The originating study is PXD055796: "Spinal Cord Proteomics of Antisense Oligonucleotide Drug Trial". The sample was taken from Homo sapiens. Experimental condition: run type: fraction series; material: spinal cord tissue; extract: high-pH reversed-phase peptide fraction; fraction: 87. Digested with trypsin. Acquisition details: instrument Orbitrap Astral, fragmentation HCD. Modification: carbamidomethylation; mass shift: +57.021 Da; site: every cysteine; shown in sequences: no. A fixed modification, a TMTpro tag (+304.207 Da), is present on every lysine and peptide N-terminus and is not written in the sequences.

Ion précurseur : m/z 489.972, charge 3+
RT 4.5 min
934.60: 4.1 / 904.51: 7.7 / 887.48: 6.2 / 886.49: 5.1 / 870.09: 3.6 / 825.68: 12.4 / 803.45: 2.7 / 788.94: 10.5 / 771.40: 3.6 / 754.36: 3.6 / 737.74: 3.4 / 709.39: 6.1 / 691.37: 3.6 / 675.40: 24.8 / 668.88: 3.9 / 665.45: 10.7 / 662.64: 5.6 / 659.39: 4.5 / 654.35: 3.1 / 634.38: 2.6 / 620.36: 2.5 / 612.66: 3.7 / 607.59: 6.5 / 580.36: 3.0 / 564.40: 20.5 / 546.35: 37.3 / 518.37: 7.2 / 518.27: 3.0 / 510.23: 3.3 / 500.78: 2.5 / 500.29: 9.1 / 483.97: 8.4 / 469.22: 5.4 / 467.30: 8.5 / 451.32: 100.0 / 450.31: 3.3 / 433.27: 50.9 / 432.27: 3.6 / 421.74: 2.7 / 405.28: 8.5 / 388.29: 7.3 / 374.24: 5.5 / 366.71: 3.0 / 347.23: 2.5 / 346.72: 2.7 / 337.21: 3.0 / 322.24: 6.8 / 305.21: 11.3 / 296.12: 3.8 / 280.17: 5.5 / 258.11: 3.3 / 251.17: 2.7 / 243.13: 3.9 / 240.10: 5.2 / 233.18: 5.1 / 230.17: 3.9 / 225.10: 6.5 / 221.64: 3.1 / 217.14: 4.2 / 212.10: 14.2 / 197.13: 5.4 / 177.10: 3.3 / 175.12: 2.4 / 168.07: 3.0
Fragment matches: 240.10 [int. EQ-18], 243.13 [int. LE], 258.11 [int. EQ], 305.21 [whole tag], 405.28 [a(1)], 433.27 [b(1)], 451.32 [y(1)], 483.97 [precursor-18^3], 546.35 [b(2)], 564.40 [y(2)], 665.45 [y(3)], 675.40 [b(3)], 803.45 [b(4)], 886.49 [b(5)-18], 887.48 [b(5)-17], 904.51 [b(5)]
Candidate sequences:
- QLEQTLK: very high
Calculated mass: 1466.8954 Da
Measured neutral mass: 1466.894 Da